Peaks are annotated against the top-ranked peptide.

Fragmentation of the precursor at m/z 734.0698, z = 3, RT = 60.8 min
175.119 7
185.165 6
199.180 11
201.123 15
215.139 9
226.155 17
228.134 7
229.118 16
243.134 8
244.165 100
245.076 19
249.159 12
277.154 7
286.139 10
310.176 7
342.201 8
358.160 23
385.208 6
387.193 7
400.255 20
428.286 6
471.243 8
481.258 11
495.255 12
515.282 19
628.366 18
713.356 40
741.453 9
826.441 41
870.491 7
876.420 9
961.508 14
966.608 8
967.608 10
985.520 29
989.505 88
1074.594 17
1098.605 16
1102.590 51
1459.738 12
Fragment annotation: 244.165 = y2 +PK, 400.255 = y4 +GV, 515.282 = y5 +D, 628.366 = y6 +L, 741.453 = y7 +I, 870.491 = y8 +E, 985.520 = y9 +D, 1098.605 = y10 +I, 228.134 = b2 +LN, 713.356 = b6, 826.441 = b7 +I, 989.505 = b8 +Y, 495.255 = b8²⁺, 1102.590 = b9 +I, 1459.738 = b12 +IDE, 226.155 = y2-H2O, 961.508 = a8, 1074.594 = a9, 201.123 = internal DI-CO, 215.139 = internal EI-CO, 229.118 = internal DI, 243.134 = internal EI, 245.076 = internal DE, 249.159 = internal IY-CO, 277.154 = internal IY, 286.139 = internal LDG, 342.201 = internal IID, 358.160 = internal IDE, 385.208 = internal LDGV, 471.243 = internal IIDE
Interpretation: LNDRVDIYIIDEILDGVPK - secure
Precursor mass error: +4.0 ppm; Matched intensity: 89%; Cleavages seen: 12 of 18; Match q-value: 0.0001; Protein's organism: Acetivibrio thermocellus; Measured neutral mass: 2199.188 Da; Order not fixed by the main ion series: L1-N2, D3-D6, G16-V17, P18-K19

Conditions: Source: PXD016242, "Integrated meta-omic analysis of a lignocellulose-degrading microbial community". Recorded for this sample: organism: SEM1b microbial consortium (Ruminiclostridium thermocellum, Coprothermobacter proteolyticus, Methanothermobacter thermautotrophicus and others); material: cells from culture; medium: spruce cellulose medium; time: 13 h. Digest: trypsin. Instrument: Q Exactive; fragmentation: HCD.